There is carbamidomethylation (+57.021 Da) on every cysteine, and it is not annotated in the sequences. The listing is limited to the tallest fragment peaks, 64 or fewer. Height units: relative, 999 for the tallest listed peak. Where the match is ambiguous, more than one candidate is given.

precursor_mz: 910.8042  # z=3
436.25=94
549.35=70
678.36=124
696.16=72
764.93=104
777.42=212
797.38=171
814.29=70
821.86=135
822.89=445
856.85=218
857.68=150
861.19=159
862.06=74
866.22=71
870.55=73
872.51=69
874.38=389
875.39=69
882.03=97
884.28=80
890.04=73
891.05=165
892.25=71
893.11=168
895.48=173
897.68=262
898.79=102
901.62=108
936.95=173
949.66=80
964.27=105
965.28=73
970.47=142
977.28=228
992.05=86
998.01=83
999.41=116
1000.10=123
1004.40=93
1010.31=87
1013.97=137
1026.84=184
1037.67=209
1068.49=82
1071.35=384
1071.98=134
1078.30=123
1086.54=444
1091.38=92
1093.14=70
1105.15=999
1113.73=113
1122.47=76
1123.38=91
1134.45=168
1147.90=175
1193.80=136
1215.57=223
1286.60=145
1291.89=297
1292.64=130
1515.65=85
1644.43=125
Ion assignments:
* 436.25 = y3
* 549.35 = y4
* 678.36 = y5
* 777.42 = y6
* 1086.54 = y9
* 1215.57 = y10
* 861.19 = y14 2+
* 1010.31 = b9
* 1123.38 = b10
* 1286.60 = b11
* 1515.65 = b13
* 822.89 = b14 2+
* 1091.38 = b19 2+
* 1068.49 = y9-H2O
Matches:
1. IAVNQEQVQLYTQEPLVVELCTR	very likely
Elemental formula: C119H196N32O39S | Precursor error: -5.5 ppm | Matched intensity: 23% | Bonds covered: 9 of 22 | Order not shown by the fragments: I1-Q9, T12-Q13, P15-V17, C21-R23

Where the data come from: The analysed material came from Oryza sativa. Experimental condition: material: undifferentiated cultured cells; extract: tryptic digest; fraction: IEF fraction 1. The peptides come from proteins digested with trypsin. Data were collected on LTQ Orbitrap. Fragment m/z values are accurate only to about 0.5.